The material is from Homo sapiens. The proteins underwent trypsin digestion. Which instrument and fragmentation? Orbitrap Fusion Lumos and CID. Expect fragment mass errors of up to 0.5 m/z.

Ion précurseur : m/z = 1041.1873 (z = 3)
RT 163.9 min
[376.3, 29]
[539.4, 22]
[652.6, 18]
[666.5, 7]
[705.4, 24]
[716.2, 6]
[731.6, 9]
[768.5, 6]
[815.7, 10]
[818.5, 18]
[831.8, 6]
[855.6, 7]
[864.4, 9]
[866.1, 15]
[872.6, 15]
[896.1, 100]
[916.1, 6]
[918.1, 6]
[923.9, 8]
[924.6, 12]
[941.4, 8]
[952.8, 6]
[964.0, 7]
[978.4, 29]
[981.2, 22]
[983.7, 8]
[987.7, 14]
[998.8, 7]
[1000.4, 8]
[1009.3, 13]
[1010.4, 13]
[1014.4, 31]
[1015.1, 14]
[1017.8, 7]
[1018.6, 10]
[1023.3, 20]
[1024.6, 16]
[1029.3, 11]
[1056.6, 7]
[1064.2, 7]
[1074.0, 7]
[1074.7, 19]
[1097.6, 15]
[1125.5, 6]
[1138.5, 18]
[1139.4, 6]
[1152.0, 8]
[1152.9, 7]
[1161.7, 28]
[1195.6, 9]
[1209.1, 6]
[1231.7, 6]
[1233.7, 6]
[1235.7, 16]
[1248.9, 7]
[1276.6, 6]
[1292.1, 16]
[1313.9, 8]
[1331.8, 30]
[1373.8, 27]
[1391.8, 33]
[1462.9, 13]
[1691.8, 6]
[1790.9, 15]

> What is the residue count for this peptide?
It contains 25 residues.

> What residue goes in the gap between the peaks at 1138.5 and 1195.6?
Peak-to-peak difference 57.1; matches glycine (G), residue mass 57.0.

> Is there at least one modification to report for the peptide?
Yes. To report: a TMT 6/10/11-plex tag on the N-terminus, oxidation on M2, carbamidomethylation on C7, carbamidomethylation on C8 and a TMT 6/10/11-plex tag on K25.

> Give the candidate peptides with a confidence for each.
(tmt)-AM(ox)SAVLC(cam)C(cam)GPVADNVGLSSDGYLYK(tmt)
Reliability: 99%

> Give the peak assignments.
y1 = 376.3, y2 = 539.4, y3 = 652.6, y10++ = 666.5, b5 = 705.4, y11++ = 716.2, y4 = 815.7, b6 = 818.5, y5-NH3 = 855.6, y14++ = 866.1, y5 = 872.6, b15++ = 896.1, b16++ = 924.6, y16++ = 964.0, b17++ = 981.2, y17-H2O++ = 983.7, y6 = 987.7, b18++ = 1024.6, y7-H2O = 1056.6, y7 = 1074.7, b20++ = 1125.5, b8 = 1138.5, b8 isotope = 1139.4, y8 = 1161.7, b9 = 1195.6, y20++ = 1209.1, b22++ = 1235.7, b23++ = 1292.1, y10 = 1331.8, b11-H2O or b24++ = 1373.8, b11 = 1391.8, b12 = 1462.9, b14 = 1691.8, b15 = 1790.9

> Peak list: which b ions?
b5, b6, b8, b9, b11, b12, b14, b15, b16, b17, b18, b20, b22 and b23.

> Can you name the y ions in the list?
y1, y2, y3, y4, y5, y6, y7, y8, y10, y11, y14, y16 and y20.

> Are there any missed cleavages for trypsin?
No site was missed.